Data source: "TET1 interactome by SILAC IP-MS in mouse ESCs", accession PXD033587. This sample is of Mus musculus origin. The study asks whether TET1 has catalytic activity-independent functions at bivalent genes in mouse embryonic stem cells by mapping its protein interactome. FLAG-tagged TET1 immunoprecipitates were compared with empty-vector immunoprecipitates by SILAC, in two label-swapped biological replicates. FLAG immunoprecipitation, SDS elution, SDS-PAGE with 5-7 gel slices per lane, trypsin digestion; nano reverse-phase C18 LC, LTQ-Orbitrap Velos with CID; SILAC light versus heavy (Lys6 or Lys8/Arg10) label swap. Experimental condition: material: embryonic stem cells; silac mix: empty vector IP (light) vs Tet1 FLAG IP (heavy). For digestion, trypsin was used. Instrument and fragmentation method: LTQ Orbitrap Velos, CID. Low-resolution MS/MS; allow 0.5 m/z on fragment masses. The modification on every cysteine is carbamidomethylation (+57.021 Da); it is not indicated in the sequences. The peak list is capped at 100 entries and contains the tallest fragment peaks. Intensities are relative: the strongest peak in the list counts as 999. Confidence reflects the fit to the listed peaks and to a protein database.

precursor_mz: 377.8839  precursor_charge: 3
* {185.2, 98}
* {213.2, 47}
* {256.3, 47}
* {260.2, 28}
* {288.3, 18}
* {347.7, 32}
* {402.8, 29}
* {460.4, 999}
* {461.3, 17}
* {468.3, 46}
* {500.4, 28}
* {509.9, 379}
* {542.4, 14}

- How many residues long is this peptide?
  Residue count: 9.

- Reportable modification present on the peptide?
  Yes; a heavy SILAC label on R6 and a heavy SILAC label on R9.

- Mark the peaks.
  402.8 is y6^2, 460.4 is y7^2, 509.9 is y8^2, 213.2 is b2, 185.2 is y1 or a2

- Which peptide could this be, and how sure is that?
  1. IVDQIR[Label:13C(6)15N(4)]PDR[Label:13C(6)15N(4)] - 99%

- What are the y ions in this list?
  y6, y7 and y8.

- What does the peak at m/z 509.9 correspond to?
  You are looking at y8^2 at m/z 509.9, which corresponds to the last 8 residues (VDQIRPDR), charge 2+.

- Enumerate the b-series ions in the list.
  b2.

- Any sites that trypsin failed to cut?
  No site was missed.